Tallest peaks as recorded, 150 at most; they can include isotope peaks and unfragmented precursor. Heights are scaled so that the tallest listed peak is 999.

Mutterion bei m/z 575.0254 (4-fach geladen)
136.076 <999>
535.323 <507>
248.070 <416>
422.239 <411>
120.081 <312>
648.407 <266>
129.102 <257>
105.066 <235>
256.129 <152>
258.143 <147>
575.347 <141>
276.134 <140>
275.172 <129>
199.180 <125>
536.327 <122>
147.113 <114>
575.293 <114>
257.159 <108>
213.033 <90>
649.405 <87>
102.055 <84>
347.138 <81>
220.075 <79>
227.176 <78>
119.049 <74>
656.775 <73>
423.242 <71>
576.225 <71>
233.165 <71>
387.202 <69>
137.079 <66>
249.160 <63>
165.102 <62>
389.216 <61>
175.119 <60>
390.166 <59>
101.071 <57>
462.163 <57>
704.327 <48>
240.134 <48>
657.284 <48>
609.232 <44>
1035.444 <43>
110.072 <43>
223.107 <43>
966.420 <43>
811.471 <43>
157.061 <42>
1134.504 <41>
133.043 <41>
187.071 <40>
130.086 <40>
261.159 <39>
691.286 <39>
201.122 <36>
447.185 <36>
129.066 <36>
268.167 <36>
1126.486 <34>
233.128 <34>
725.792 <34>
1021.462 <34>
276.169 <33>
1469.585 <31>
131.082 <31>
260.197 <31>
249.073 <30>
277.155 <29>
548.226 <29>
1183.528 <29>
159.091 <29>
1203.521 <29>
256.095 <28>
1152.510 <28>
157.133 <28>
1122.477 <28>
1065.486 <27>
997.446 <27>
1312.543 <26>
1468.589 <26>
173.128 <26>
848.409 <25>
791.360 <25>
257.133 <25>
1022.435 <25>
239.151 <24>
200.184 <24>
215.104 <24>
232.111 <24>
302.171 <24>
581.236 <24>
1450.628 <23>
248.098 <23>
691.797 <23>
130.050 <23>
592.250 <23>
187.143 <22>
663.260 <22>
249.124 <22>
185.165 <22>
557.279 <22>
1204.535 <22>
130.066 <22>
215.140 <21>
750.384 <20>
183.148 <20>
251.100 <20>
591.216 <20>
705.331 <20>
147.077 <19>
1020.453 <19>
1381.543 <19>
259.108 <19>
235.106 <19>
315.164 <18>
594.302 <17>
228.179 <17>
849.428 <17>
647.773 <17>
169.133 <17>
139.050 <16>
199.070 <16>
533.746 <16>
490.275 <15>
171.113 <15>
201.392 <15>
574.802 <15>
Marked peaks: 101.071 [Q immonium], 102.055 [E immonium], 120.081 [F immonium], 129.102 [y1-H2O+], 130.086 [y1-NH3+], 133.043 [C(cam) immonium], 136.076 [Y immonium], 137.079 [Y immonium isotope], 147.113 [y1+], 187.071 [int EG], 199.180 [int II-CO], 200.184 [int II-CO isotope], 215.104 [int VD], 220.075 [a2+], 223.107 [int SY-CO], 227.176 [int II], 228.179 [int II isotope], 233.165 [int IF-CO], 248.070 [b2+], 249.073 [b2+ isotope], 249.160 [int YI-CO], 251.100 [int SY], 257.159 [y2-H2O+], 258.143 [y2-NH3+], 261.159 [int IF], 268.167 [y4++], 275.172 [y2+], 276.134 [int FQ], 276.169 [int FK], 277.155 [int YI], 347.138 [b3+], 389.216 [int KPY], 390.166 [int PYE], 422.239 [y3+], 423.242 [y3+ isotope], 447.185 [int PYEG], 462.163 [b4+], 535.323 [y4+], 536.327 [y4+ isotope], 581.236 [a5+], 609.232 [b5+], 647.773 [b11-H2O++], 648.407 [y5+], 649.405 [y5+ isotope], 656.775 [b11++], 663.260 [int PYEGES], 691.286 [b12-H2O++], 811.471 [y6+], 997.446 [b8+], 1126.486 [b9+], 1312.543 [b11+], 1469.585 [b13-NH3+]
Top hit: SC[Carbamidomethyl]VDFKPYEGESSYIIFQK - secure, 99%
Formula: C105H153N23O33S
Mass error: +0.1 ppm
Matched intensity: 68%
Bond coverage: 13 of 18
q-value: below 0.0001
Protein match: Meprin A subunit alpha (Mep1a, P28825)
Residues: 105-123
Neutral mass: 2296.072 Da
Order not fixed by the main ion series: S1-C2, K6-Y8, G10-E11

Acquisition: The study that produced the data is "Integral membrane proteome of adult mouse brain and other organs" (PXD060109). The sample is from Mus musculus. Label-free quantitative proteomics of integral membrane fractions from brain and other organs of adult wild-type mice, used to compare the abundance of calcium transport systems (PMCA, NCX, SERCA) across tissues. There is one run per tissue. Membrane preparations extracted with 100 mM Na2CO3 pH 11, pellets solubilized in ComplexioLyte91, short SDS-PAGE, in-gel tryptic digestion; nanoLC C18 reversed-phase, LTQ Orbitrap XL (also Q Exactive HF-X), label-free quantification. Experimental condition: genotype: wild type; material: kidney; extract: integral membrane fraction (carbonate-extracted); time: adult. Protease used: trypsin.